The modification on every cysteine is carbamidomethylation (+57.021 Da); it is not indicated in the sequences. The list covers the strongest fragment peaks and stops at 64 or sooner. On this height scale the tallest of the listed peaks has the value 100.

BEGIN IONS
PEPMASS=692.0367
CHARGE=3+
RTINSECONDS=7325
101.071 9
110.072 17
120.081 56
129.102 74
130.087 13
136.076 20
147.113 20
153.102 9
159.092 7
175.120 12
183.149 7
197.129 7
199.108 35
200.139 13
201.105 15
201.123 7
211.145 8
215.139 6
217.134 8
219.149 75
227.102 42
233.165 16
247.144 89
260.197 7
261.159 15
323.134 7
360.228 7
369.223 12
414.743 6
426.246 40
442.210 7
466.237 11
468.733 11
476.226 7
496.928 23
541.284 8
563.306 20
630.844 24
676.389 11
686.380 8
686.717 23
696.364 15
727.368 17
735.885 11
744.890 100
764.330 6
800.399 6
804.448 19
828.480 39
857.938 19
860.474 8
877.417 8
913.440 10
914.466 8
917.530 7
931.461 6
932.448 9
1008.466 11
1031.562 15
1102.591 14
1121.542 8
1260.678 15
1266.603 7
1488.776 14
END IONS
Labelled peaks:
y1 175.12
y3 369.22
y4 426.25
y5 563.31
y6 676.39
y7 804.45
y8 917.53
y12 1260.68
y12^2 630.84
y13^2 696.36
y14 1488.78
y14^2 744.89
y16^2 857.94
b2 247.14
b3 360.23
y14-H2O^2 735.89
y15-H2O^2 800.40
a2 219.15
LP-CO internal 183.15
PE-CO internal 199.11
LP internal 211.15
PE internal 227.10
FL-CO internal 233.17
FL internal 261.16
immonium Q 101.07
immonium H 110.07
immonium F 120.08
ID: VFLPEPMGTANIQLHGPPR
Conf.: confident, 99%
Runners-up: n/a
Elemental formula: C94H148N26O25S; Matched intensity: 59%; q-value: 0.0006; Protein: Basigin (BSG, P35613); Protein's organism: Homo sapiens; Observed mass: 2073.088 Da; Cleavage: one end was not made by the enzyme

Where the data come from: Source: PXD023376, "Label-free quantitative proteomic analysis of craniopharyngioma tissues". Species: Homo sapiens. The sample: material: tumor tissue; clinical group: adamantinomatous craniopharyngioma. The peptides result from digestion with trypsin. Instrument and fragmentation method: Q Exactive Plus, HCD.